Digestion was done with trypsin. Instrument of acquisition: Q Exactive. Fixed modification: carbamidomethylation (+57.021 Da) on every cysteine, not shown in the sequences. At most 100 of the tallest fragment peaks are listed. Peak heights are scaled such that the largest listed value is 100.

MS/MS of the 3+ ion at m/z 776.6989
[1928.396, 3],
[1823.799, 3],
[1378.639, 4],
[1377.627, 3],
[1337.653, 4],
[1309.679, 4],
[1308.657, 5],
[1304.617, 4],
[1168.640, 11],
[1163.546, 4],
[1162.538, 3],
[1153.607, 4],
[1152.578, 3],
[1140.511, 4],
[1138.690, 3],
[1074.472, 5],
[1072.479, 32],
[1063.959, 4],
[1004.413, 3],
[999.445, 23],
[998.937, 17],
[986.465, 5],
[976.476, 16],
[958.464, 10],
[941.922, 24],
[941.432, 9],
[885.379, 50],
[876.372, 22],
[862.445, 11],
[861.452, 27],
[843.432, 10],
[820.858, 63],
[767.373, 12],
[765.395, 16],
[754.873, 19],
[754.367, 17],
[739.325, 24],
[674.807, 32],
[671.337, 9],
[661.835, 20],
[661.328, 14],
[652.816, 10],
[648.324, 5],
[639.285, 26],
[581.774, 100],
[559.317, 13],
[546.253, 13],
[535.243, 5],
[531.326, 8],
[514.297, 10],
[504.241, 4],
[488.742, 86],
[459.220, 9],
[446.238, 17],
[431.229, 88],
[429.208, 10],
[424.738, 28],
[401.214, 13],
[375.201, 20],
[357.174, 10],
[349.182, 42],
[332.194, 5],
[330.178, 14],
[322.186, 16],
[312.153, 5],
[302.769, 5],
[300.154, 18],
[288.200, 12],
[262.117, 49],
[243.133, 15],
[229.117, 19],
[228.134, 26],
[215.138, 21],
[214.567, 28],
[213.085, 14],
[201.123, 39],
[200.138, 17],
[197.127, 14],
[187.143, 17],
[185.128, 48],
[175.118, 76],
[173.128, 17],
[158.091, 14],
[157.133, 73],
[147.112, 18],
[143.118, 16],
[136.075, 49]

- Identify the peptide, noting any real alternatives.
  AIFNLEYEAN[Deamidated]ADN[Deamidated]GRLADSSR [99%]

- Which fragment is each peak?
  136.075 (immonium Y), 157.133 (a2), 158.091 (y1-NH3), 175.118 (y1), 185.128 (b2), 200.138 (NL-CO internal), 215.138 (LE-CO internal), 228.134 (NL internal), 243.133 (LE internal), 262.117 (FN internal), 300.154 (LAD internal), 332.194 (b3), 349.182 (y3), 357.174 (NLE internal), 375.201 (IFN internal), 429.208 (b4-NH3), 431.229 (y8++), 446.238 (b4), 488.742 (y9++), 504.241 (FNLE internal), 531.326 (a5), 535.243 (y5), 546.253 (y10++), 559.317 (b5), 581.774 (y11++), 639.285 (y12++), 648.324 (y6), 671.337 (b6-NH3), 674.807 (y13++), 739.325 (y14++), 820.858 (y15++), 843.432 (y8-H2O), 861.452 (y8), 876.372 (y16-H2O++), 885.379 (y16++), 941.922 (y17++), 958.464 (y9-H2O), 976.476 (y9), 998.937 (y18++), 999.445 (y18++ isotope), 1063.959 (y19-NH3++), 1072.479 (y19++), 1074.472 (y10-NH3), 1162.538 (y11), 1163.546 (y11 isotope)